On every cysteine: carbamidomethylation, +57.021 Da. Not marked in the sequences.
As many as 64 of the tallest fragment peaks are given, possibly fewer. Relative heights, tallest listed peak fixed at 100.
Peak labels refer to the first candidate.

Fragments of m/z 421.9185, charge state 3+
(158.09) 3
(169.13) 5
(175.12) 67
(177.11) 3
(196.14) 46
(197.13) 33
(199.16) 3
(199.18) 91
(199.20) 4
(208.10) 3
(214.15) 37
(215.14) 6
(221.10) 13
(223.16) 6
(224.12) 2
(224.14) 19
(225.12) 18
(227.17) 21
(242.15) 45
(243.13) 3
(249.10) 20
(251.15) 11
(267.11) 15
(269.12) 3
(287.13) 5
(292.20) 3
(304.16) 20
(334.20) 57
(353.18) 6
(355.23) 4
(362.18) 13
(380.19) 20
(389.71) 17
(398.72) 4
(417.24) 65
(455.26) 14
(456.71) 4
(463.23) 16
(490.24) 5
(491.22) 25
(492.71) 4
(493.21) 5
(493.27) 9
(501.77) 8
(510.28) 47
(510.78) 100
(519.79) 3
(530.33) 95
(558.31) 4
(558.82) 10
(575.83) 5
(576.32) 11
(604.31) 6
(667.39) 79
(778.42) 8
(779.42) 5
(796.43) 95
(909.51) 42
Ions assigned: {"y1": 175.12, "y2": 304.16, "y3": 417.24, "y4": 530.33, "y5": 667.39, "y5++": 334.20, "y6": 796.43, "y6++": 398.72, "y7": 909.51, "y7++": 455.26, "y9++": 575.83, "b2": 227.17, "b3": 355.23, "y1-NH3": 158.09, "y2-NH3": 287.13, "y6-H2O": 778.42, "y6-H2O++": 389.71, "y8-H2O++": 510.28, "y8-NH3++": 510.78, "a2": 199.18, "internal LQ-CO": 214.15, "internal IE-CO": 215.14, "internal HL-CO": 223.16, "internal IE-H2O": 225.12, "internal LQ": 242.15, "internal IE": 243.13, "internal EH-H2O": 249.10, "internal HL": 251.15, "internal EH": 267.11, "internal IEH-H2O": 362.18, "internal IEH": 380.19, "internal IEHL": 493.27}
Leading candidate: LLQIEHLLER
Assignment confidence: 0.99
Competing matches: -
PTMs: none
Formula: C57H98N16O16
Calculated mass: 1262.7347 Da
Backbone bonds with an ion: 9 of 9
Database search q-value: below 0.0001
Species: Pseudomonas aeruginosa

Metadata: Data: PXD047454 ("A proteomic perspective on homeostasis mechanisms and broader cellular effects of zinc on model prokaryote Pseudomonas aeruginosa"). The sample analysed here came from Pseudomonas aeruginosa PAO1. Digestion: trypsin. Note that the instrument was Q Exactive.